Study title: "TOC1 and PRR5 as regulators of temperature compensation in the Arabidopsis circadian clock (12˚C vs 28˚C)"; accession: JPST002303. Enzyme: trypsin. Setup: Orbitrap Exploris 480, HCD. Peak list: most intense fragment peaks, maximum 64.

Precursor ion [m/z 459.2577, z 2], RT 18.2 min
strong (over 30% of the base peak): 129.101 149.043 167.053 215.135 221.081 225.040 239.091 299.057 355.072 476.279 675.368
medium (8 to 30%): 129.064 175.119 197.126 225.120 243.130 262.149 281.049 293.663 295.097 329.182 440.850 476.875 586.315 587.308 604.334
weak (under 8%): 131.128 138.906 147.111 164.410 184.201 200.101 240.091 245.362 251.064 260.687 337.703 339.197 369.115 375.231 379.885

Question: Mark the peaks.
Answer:
175.119	y1 +R
262.149	y2 +S
375.231	y3 +I
476.279	y4 +T
604.334	y5 +Q
675.368	y6 +A
243.130	b2 +EI
586.315	y5-H2O
587.308	y5-NH3
293.663	y5-H2O++
329.182	y6-H2O++
225.120	b2-H2O
215.135	a2

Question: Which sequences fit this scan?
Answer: EIAQTISR
Estimated probability: 0.99

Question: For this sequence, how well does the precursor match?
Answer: The calculated m/z equals 459.2562; accordingly, the error equals +3.3 ppm.

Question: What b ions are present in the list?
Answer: b2.

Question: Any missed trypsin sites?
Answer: Zero.

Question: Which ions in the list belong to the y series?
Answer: y1, y2, y3, y4, y5 and y6.